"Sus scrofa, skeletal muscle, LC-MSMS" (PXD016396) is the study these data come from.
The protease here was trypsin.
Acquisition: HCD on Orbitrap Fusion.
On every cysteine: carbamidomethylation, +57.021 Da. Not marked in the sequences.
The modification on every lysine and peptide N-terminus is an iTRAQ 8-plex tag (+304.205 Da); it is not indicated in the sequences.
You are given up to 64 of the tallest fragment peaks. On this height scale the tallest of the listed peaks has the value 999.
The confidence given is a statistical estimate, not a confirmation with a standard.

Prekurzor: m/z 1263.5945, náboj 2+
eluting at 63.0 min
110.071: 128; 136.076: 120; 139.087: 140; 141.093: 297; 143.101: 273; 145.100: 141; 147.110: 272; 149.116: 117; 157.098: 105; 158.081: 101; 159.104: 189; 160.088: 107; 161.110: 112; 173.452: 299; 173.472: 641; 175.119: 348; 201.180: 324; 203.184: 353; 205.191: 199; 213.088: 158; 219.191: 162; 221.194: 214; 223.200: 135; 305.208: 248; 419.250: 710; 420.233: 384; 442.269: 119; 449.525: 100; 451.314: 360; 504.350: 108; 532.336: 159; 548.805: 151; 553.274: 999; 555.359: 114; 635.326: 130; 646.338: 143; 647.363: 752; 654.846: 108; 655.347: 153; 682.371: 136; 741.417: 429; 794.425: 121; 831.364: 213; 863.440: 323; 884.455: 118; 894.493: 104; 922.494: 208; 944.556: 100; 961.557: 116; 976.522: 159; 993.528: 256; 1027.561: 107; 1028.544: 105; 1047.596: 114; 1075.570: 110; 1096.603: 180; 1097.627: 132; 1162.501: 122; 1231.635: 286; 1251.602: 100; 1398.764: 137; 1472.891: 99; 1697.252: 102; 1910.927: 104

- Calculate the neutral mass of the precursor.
  The value is 2525.174 Da, the product of (m/z − 1.00728) and 2.

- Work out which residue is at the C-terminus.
  R (arginine).

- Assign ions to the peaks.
  136.076 -> Imm-Y, 175.119 -> y(1), 419.250 -> b(1), 504.350 -> a(2), 532.336 -> b(2), 553.274 -> y(5), 647.363 -> b(3), 794.425 -> b(4), 831.364 -> y(7), 894.493 -> a(5), 922.494 -> b(5), 976.522 -> b(6)-NH3, 993.528 -> b(6), 1162.501 -> y(10)

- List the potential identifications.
  NLDFQALEETTEYDGGYTR (99%)

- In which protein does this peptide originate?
  Ubiquitin-protein ligase E3A (UBE3A, A0A4X1UC30), residues 767 to 785; number of other genes with the same peptide: 9.